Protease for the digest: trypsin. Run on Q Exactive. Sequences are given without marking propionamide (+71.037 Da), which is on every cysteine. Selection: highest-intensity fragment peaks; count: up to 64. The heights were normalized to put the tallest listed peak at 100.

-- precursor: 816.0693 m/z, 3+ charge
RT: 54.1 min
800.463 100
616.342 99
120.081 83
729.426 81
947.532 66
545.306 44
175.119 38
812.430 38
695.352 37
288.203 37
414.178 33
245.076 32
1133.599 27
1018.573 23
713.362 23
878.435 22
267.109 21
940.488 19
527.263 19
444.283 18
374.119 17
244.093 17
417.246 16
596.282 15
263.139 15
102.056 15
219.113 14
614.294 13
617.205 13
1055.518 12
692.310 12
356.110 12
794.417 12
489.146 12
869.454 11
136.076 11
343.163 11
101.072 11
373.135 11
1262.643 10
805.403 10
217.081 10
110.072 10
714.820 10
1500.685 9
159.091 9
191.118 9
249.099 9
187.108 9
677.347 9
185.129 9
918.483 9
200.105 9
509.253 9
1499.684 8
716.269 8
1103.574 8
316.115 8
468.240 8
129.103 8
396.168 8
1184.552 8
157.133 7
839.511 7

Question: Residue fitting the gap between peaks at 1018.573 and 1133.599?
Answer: A residue mass of 115.027, that of aspartate (D), matches the observed gap of 115.026.

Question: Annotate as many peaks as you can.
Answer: 175.119 (y1 +R); 288.203 (y2 +L); 417.246 (y3 +E); 545.306 (y4 +Q); 616.342 (y5 +A); 729.426 (y6 +L); 800.463 (y7 +A); 947.532 (y8 +F); 1018.573 (y9 +A); 1133.599 (y10 +D); 1262.643 (y11 +E); 267.109 (b2 +EH); 414.178 (b3 +F); 527.263 (b4 +I); 614.294 (b5 +S); 713.362 (b6 +V); 812.430 (b7 +V); 869.454 (b8 +G); 940.488 (b9 +A); 1055.518 (b10 +D); 1184.552 (b11 +E); 714.820 (b13²⁺ +ED); 249.099 (b2-H2O); 396.168 (b3-H2O); 509.253 (b4-H2O); 596.282 (b5-H2O); 695.352 (b6-H2O); 794.417 (b7-H2O); 102.056 (a1); 157.133 (internal AL-CO); 185.129 (internal AL); 187.108 (internal SV); 191.118 (internal AF-CO); 200.105 (internal AQ); 217.081 (internal DE-CO); 219.113 (internal AF); 244.093 (internal GAD); 245.076 (internal DE); 316.115 (internal ADE); 343.163 (internal VGAD); 356.110 (internal DEE-H2O); 373.135 (internal GADE); 374.119 (internal DEE); 489.146 (internal DEED); 101.072 (Imm-Q); 110.072 (Imm-H); 120.081 (Imm-F)

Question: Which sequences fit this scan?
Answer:
- EHFISVVGADEEDAFALAQELR, probability 99%

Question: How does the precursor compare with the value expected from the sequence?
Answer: Calculated m/z 816.0677 implies an error of +2.0 ppm.

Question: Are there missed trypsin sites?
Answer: No missed sites.

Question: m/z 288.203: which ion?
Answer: m/z 288.203 = y2; the last 2 residues (LR), charge 1+.

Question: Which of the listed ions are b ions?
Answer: b2, b3, b4, b5, b6, b7, b8, b9, b10, b11 and b13.